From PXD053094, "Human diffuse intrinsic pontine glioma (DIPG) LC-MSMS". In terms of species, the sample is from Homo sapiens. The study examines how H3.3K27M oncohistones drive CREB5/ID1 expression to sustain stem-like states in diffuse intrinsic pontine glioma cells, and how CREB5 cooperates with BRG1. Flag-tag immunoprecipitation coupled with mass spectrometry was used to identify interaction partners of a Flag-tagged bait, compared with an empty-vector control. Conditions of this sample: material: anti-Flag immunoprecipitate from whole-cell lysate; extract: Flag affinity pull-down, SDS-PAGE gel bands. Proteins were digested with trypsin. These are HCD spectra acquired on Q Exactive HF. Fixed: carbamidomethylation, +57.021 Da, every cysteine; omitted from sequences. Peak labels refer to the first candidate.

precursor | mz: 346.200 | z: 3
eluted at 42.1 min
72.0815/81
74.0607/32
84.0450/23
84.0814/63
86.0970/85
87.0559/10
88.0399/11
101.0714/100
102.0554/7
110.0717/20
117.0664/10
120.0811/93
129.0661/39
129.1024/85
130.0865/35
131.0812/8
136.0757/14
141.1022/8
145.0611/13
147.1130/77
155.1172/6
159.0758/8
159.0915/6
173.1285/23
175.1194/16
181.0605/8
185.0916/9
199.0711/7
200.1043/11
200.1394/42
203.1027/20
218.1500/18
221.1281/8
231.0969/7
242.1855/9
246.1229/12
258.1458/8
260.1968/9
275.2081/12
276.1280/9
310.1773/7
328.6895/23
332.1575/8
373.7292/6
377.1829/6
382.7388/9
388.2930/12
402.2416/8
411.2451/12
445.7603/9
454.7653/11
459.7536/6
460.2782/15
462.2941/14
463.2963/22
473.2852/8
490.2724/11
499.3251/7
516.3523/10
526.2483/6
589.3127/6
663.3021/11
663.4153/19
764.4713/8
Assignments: 147.1130 = y1, 74.0607 = y1(2+), 275.2081 = y2, 388.2930 = y3, 516.3523 = y4, 663.4153 = y5, 764.4713 = y6, 382.7388 = y6(2+), 411.2451 = y7(2+), 454.7653 = y8(2+), 129.0661 = b2, 129.1024 = y1-H2O, 130.0865 = y1-NH3, 499.3251 = y4-NH3, 373.7292 = y6-H2O(2+), 402.2416 = y7-H2O(2+), 445.7603 = y8-H2O(2+), 101.0714 = a2, 117.0664 = SG-CO internal, 131.0812 = AS-CO internal, 145.0611 = SG internal, 159.0758 = AS internal, 242.1855 = LK internal, 377.1829 = TFQ internal, 84.0450 = imm. Q-NH3, 84.0814 = imm. K-NH3, 86.0970 = imm. L/I, 120.0811 = imm. F
Proposed peptides:
#1 GASGTFQLKK	high, 99%
Mods: none | Elemental formula: C46H77N13O14 | Calculated monoisotopic mass: 1035.5713 Da | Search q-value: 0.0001 | Protein match: Heterochromatin protein 1-binding protein 3 (HP1BP3, Q5SSJ5) | Taxon: Homo sapiens | Observed mass: 1035.578 Da | Residues whose order the peaks leave open: G1-A2